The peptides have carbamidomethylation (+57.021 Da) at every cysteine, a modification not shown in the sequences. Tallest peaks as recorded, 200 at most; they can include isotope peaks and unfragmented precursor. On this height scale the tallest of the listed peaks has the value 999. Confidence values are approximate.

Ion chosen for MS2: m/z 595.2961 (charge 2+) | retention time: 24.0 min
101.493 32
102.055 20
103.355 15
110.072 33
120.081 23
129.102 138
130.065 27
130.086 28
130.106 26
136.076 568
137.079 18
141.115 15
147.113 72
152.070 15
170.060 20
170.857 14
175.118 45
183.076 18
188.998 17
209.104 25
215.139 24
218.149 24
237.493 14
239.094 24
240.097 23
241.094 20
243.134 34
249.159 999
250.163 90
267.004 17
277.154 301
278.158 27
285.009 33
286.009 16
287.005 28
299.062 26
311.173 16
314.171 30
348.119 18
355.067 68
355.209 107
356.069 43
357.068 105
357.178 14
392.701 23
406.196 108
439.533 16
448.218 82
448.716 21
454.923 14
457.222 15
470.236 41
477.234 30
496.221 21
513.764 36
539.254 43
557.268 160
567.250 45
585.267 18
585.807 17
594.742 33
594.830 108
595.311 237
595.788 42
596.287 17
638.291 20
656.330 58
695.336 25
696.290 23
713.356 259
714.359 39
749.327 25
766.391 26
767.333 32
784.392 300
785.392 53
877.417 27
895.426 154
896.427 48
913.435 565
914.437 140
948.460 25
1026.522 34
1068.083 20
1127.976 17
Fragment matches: 102.055 immonium E, 110.072 immonium H, 129.102 y1-H2O+, 130.086 y1-NH3+, 130.106 y1-H2O+ 13C, 136.076 immonium Y, 137.079 immonium Y 13C, 147.113 y1+, 209.104 int HA, 215.139 int IE-CO, 218.149 y2+, 243.134 int IE, 249.159 a2+, 250.163 a2+ 13C, 277.154 b2+, 278.158 b2+ 13C, 314.171 int IEA, 355.209 y3+, 357.178 y7++, 392.701 y8++, 406.196 b3+, 448.218 y9-H2O++, 448.716 y9-H2O++ 13C, 457.222 y9++, 470.236 y4+, 477.234 b4+, 513.764 y10++, 539.254 y5-H2O+, 557.268 y5+, 656.330 y6+, 713.356 y7+, 714.359 y7+ 13C, 766.391 y8-H2O+, 784.392 y8+, 785.392 y8+ 13C, 895.426 y9-H2O+, 896.427 y9-H2O+ 13C, 913.435 y9+, 914.437 y9+ 13C, 1026.522 y10+
Interpretation: YIEAGVSDHAK
Certainty: confident
Next best: none found
PTMs: none
Chemical formula: C52H80N14O18
Theoretical neutral mass: 1188.5775 Da
Precursor mass error: +0.1 ppm
Intensity explained: 77%
Cleavages seen: 10 of 10
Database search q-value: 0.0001
Organism: Marchantia polymorpha
Order not fixed by the main ion series: none

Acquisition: The sample analysed here came from Marchantia polymorpha. Sample details: run type: fraction series; material: thallus with rhizoids; pooled conditions: Tak-1, Tak-2, Mpfer-1, Mpmri-1; extract: strong cation exchange fractionation; fraction: SCX fraction 7. Proteolytic enzyme: trypsin. Setup: Q Exactive Plus, HCD.